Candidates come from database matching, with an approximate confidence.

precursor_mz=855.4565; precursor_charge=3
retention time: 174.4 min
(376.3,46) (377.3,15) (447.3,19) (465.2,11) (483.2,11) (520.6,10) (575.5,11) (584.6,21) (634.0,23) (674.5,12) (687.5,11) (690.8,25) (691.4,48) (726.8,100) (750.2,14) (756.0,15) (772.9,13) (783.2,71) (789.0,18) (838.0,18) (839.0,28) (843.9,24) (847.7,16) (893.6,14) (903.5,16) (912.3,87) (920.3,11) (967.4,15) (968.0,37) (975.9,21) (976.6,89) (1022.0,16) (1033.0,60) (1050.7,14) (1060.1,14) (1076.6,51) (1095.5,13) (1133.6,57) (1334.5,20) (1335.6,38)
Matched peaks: y1 +K[+229.1629] = 376.3, y2 +A = 447.3, y4 +NL = 674.5, y7++ +DHL = 520.6, y9++ +VQ = 634.0, y11++ +AN = 726.8, y12++ +L = 783.2, y13++ +E = 847.7, y14++ +E = 912.3, y15++ +Q = 975.9, y16++ +L = 1033.0, y18++ +NS = 1133.6, y18+++ = 756.0, y19+++ +V = 789.0, b5-H2O = 483.2, b19-H2O++ = 1050.7, y10++ or b13-H2O++ = 690.8, y1 M+1 = 377.3
First choice: EAVNSLQEELANVQDHLNLAK[+229.1629] (very strong)
Modifications: a TMT 6/10/11-plex tag on K21
Elemental formula: C107[13C]4H183N30[15N]O38
Precursor mass error: +1.2 ppm
Bond coverage: 13 of 20
Measured neutral mass: 2563.348 Da
Order taken from the database: E1-A2, N4-S5, A11-N12, V13-Q14, D15-L17, N18-L19

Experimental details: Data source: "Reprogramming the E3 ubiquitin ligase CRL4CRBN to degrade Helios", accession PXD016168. Organism(s): Homo sapiens. Conditions of this sample: run type: fraction series; strain: Jurkat; material: cells; health: T-cell acute lymphoblastic leukemia cell line; time: 4 hours; tmt channels: vehicle (DMSO) x3, ALV1 1 µM, ALV2 1 µM; fraction: 2. Digestion enzyme: trypsin. Tandem mass spectra were obtained on Orbitrap Fusion Lumos by means of CID fragmentation. Fragment tolerance: 0.5 m/z.